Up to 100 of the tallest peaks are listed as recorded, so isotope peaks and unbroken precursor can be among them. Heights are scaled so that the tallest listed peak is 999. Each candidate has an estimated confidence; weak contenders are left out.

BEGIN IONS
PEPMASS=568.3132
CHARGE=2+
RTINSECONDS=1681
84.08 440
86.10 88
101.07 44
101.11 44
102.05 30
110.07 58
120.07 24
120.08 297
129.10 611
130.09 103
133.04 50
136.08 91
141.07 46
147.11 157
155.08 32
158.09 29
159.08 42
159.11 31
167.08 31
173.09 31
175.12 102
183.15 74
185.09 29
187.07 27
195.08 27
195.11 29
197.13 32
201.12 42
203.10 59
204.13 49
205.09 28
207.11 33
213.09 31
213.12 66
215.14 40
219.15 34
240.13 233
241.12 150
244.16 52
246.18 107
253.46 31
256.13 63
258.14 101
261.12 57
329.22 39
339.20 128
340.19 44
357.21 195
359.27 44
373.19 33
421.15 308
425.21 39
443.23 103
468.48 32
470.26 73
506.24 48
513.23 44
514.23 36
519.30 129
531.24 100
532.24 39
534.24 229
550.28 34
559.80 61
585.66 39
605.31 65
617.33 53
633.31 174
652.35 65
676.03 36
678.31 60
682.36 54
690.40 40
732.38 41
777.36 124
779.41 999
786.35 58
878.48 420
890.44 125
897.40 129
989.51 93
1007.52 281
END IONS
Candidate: KEVPYC[Carbamidomethyl]IVK
Certainty: 0.99
Calculated monoisotopic mass: 1134.6107 Da
Mass error: +1.0 ppm
Source protein: 60S ribosomal protein L7a (RPL7A, A0A125YW75)
Species: Toxoplasma gondii
Peak annotations: 779.41 [y6], 129.10 [y1-H2O], 84.08 [immonium K-NH3], 878.48 [y7], 421.15 [internal PYC[Carbamidomethyl]], 1007.52 [y8], 240.13 [b2-H2O], 534.24 [internal PYC[Carbamidomethyl]I], 357.21 [b3], 633.31 [internal PYC[Carbamidomethyl]IV], 147.11 [y1], 241.12 [b2-NH3], 519.30 [y4], 339.20 [b3-H2O], 890.44 [b7], 777.36 [b6], 246.18 [y2], 130.09 [y1-NH3], 258.14 [b2], 989.51 [b8], 136.08 [immonium Y], 86.10 [immonium L/I], 559.80 [precursor-NH3(2+)], 261.12 [internal PY], 682.36 [y5], 617.33 [b5], 133.04 [immonium C(cam)], 340.19 [b3-NH3], 101.11 [a1], 359.27 [y3], 329.22 [a3], 373.19 [internal C[Carbamidomethyl]IV], 197.13 [internal VP], 102.05 [immonium E]

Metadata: Source organism: Toxoplasma gondii ME49. Conditions of this sample: strain: ME49; extract: in-gel tryptic digest. Digested with trypsin. The measurements were made on Orbitrap Eclipse.